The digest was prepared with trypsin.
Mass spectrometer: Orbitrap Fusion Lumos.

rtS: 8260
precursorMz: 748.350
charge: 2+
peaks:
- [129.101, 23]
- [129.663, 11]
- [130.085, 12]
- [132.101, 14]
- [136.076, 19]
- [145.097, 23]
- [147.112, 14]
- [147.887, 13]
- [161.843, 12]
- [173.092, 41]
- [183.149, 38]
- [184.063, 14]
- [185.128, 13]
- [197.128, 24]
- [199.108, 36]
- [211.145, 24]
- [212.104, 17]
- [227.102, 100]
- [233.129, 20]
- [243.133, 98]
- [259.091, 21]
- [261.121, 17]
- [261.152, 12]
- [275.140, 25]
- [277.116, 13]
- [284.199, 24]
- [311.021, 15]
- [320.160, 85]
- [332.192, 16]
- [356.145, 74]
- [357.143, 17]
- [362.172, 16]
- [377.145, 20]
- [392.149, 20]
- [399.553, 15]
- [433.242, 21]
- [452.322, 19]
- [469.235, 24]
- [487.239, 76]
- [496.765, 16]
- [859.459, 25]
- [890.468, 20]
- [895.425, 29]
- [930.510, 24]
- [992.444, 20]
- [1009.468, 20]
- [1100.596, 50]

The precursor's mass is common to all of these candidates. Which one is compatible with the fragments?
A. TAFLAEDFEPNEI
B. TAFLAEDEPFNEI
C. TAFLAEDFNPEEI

Candidate C: TAFLAEDFNPEEI.

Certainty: 0.99
Peak annotations:
y1 132.101
a2 145.097
b2 173.092
y2-18 243.133
b3 320.160
int PEE 356.145
int DFN 377.145
b4 433.242
y4-18 469.235
y4 487.239
b8 895.425
b9-17 992.444
b9 1009.468